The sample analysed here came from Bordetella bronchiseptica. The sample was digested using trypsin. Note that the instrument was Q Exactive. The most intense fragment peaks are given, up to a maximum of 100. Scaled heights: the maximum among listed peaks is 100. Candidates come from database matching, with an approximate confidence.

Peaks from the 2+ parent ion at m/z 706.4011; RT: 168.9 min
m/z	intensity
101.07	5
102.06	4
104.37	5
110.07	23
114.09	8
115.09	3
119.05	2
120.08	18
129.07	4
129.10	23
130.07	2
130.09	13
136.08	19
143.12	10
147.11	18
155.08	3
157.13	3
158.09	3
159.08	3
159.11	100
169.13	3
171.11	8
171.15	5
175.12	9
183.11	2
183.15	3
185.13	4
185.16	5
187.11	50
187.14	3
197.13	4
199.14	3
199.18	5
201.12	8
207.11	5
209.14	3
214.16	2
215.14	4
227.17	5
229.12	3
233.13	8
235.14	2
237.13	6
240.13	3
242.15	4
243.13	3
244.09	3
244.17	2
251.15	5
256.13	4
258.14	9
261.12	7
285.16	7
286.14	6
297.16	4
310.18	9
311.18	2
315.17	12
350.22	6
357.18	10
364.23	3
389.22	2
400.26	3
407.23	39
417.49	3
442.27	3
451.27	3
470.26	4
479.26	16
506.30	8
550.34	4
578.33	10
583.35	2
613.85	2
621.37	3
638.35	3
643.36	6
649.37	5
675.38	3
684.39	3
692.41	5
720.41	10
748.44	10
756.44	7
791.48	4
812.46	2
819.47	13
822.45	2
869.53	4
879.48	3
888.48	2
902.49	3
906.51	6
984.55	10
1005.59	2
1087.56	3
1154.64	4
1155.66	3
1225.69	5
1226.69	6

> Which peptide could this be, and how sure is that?
SVAGIDILHVPYK
Assignment confidence: firm
Next best: none in contention

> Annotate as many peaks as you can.
internal AG-CO = 101.07, imm H = 110.07, internal AG = 129.07, y1-H2O = 129.10, y1-NH3 = 130.09, imm Y = 136.08, internal VA-CO = 143.12, y1 = 147.11, a2 = 159.11, internal VP-CO = 169.13, internal VA = 171.11, b2 = 187.11, internal VP = 197.13, internal IL-CO = 199.18, internal ID-CO = 201.12, internal HV-CO = 209.14, internal IL = 227.17, internal ID = 229.12, internal PY-CO = 233.13, internal HV = 237.13, b3-H2O = 240.13, internal AGI = 242.15, internal LH = 251.15, b3 = 258.14, internal PY = 261.12, internal GID = 286.14, b4-H2O = 297.16, y2 = 310.18, b4 = 315.17, internal LHV = 350.22, internal AGID = 357.18, internal ILH = 364.23, y3-H2O = 389.22, y3 = 407.23, internal DILH = 479.26, y4 = 506.30, b7-H2O = 638.35, y5 = 643.36, y6 = 756.44, y7 = 869.53, b9 = 906.51, y8 = 984.55, y11 = 1225.69, y11 M+1 = 1226.69

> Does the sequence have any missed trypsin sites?
The peptide contains none.

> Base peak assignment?
The m/z 159.11 peak is a2, meaning the first 2 residues (SV), charge 1+, minus CO.